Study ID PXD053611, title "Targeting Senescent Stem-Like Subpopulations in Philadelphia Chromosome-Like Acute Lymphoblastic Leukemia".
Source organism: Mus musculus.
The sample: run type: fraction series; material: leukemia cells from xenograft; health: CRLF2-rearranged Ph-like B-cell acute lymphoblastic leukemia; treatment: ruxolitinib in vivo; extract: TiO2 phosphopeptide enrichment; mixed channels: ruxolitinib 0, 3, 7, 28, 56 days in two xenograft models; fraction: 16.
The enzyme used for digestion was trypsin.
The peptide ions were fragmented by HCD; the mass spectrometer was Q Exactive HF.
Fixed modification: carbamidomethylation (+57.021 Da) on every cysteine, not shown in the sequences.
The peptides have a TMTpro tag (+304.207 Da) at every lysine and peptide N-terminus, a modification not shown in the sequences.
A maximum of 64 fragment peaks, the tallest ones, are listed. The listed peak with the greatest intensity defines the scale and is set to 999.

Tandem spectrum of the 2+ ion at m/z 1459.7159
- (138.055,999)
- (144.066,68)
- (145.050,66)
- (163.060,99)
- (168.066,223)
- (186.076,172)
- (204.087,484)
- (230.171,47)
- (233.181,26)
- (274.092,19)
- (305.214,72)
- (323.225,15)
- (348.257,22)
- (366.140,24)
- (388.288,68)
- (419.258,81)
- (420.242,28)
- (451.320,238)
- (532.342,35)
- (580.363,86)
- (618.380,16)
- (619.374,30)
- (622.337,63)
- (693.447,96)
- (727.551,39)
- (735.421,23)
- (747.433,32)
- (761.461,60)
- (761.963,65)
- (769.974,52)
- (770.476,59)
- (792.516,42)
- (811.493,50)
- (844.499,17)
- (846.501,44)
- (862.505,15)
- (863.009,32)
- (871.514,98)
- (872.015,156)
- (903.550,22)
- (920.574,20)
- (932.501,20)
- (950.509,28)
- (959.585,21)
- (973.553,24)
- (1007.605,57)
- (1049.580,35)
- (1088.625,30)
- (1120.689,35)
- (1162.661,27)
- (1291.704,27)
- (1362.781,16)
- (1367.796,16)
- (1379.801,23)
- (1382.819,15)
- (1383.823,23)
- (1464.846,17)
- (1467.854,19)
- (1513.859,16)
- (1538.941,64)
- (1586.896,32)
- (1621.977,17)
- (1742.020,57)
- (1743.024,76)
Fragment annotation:
451.320: y1
580.363: y2
693.447: y3
792.516: y4
920.574: y5
1007.605: y6
1120.689: y7
419.258: b1
532.342: b2
619.374: b3
747.433: b4
846.501: b5
959.585: b6
1088.625: b7
903.550: y5-17
138.055: oxonium HexNAc fragment
144.066: oxonium HexNAc fragment
168.066: oxonium HexNAc-2H2O
186.076: oxonium HexNAc-H2O
204.087: oxonium HexNAc
366.140: oxonium HexHexNAc
769.974: Y0(2+)
871.514: Y1(2+)
1538.941: Y0
1742.020: Y1
305.214: tag ion
770.476: Y0(2+) 13C
872.015: Y1(2+) 13C
1743.024: Y1 13C
Possible identities: {"N(HexNAc2Hex6)ISQVLEK selected as M+1": "strong"}
PTMs: an N-glycan of composition HexNAc2Hex6 on N1
Monoisotopic mass: 2916.4082 Da
Matched intensity: 75%
Bonds covered: 7 of 7
From protein: Disintegrin and metalloproteinase domain-containing protein 10 (Adam10, O35598)
Protein's organism: Mus musculus
Order not fixed by the main ion series: none